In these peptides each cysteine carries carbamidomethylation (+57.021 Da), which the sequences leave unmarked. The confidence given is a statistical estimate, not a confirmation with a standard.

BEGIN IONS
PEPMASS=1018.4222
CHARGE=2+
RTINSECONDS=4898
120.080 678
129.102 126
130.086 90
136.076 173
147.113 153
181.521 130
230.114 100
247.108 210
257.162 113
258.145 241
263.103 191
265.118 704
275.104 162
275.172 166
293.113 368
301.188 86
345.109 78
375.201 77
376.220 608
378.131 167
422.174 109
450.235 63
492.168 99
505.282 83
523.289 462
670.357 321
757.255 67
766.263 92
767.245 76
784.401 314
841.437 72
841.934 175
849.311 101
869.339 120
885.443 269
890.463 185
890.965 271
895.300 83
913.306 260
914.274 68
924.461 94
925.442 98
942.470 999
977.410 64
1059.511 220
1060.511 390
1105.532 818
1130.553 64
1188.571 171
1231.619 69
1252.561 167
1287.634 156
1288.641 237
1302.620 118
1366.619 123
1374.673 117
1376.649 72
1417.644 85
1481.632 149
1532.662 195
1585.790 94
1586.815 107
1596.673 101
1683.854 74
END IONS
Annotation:
- 147.113: y(1)
- 275.172: y(2)
- 376.220: y(3)
- 523.289: y(4)
- 670.357: y(5)
- 784.401: y(6)
- 885.443: y(7)
- 942.470: y(8)
- 1105.532: y(9)
- 1252.561: y(10)
- 1366.619: y(11)
- 1481.632: y(12)
- 1596.673: y(13)
- 293.113: b(2)
- 129.102: y(1)-H2O
- 130.086: y(1)-NH3
- 257.162: y(2)-H2O
- 258.145: y(2)-NH3
- 505.282: y(4)-H2O
- 924.461: y(8)-H2O
- 925.442: y(8)-NH3
- 1188.571: y(10)-CH4SO
- 1302.620: y(11)-CH4SO
- 1417.644: y(12)-CH4SO
- 1532.662: y(13)-CH4SO
- 275.104: b(2)-H2O
- 422.174: b(3)-H2O
- 766.263: b(6)-H2O
- 913.306: b(7)-H2O
- 265.118: a(2)
- 230.114: internal-TQ
- 263.103: internal-FD
- 378.131: internal-FDD
- 120.080: F immonium
- 136.076: Y immonium
Peptide call: EYFDDNM[Oxidation]YGTNFFTQK - very strong
Precursor error: -0.3 ppm | Protein match: Chloroplast lumen common family protein (KIW84_031785, A0A9D5B0S9) | Protein positions: 332-347 | Protein's organism: Pisum sativum | Stretches of unproven order: E1-Y2

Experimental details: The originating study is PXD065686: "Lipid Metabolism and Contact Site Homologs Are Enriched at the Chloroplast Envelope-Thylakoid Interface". Origin (species): Lathyrus oleraceus. Pea chloroplasts were lysed, and membranes were separated on discontinuous then continuous sucrose gradients. Fractions were TCA-precipitated, gel-loaded and digested in-gel with trypsin. Peptides were run by nano-LC-MS/MS on a CSH C18 column with an Orbitrap Eclipse and searched with Mascot. Sample details: material: chloroplast membrane fraction; extract: sucrose gradient membrane fraction, in-gel tryptic digest. The proteins had been digested by trypsin. Run on Orbitrap Eclipse.